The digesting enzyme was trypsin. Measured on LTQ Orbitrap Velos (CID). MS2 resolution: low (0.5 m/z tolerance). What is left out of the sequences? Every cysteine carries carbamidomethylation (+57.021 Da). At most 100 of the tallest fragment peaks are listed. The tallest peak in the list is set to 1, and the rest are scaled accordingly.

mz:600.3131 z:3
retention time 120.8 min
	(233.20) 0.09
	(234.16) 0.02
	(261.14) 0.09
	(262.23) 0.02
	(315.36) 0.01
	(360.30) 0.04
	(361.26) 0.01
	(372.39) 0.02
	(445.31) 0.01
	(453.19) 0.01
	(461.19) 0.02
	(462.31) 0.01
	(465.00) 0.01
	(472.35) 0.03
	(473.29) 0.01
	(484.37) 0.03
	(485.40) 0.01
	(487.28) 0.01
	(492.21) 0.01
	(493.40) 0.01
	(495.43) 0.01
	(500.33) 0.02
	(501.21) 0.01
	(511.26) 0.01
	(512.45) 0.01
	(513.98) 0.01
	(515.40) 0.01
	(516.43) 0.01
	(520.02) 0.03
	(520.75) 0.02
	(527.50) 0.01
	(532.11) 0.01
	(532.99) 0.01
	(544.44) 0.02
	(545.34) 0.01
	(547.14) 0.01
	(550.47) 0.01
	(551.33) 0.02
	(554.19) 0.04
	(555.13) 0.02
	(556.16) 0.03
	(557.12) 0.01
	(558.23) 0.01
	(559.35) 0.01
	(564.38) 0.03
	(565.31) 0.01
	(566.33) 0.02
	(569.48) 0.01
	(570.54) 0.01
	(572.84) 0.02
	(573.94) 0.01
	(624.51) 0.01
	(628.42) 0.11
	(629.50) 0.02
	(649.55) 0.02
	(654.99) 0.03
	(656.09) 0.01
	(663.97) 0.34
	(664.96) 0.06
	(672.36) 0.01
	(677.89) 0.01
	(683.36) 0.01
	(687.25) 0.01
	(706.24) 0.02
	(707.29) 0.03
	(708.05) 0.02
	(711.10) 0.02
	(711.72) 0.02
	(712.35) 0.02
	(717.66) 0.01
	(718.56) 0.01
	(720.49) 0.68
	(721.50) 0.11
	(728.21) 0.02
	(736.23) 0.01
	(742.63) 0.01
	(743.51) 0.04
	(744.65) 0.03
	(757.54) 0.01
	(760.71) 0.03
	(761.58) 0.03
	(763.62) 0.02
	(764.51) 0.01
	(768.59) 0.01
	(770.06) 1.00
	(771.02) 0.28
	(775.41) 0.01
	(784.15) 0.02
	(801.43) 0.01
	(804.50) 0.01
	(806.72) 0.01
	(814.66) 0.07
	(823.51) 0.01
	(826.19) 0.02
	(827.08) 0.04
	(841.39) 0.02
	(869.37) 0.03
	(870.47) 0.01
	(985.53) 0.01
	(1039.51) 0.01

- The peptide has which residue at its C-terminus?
  Arginine (R)

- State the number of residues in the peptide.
  15 amino acid residues.

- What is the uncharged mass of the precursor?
  Taking the proton mass 1.00728 off the m/z and then multiplying by 3 gives 1797.917 Da.

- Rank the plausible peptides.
  FLVLATDGLWETMHR(+10.01)
Match confidence: very high
Next best: -

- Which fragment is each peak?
  233.20: a2 | 261.14: b2 | 360.30: b3 | 361.26: b3 13C | 554.19: y4 | 628.42: y10^2+ | 654.99: y11-18^2+ | 663.97: y11^2+ | 720.49: y12^2+ | 770.06: y13^2+ | 869.37: y6 | 870.47: y6 13C

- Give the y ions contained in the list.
  y4, y6, y10, y11, y12 and y13.

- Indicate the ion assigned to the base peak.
  That's y13^2+ at m/z 770.06, in other words the last 13 residues (VLATDGLWETMHR), charge 2+.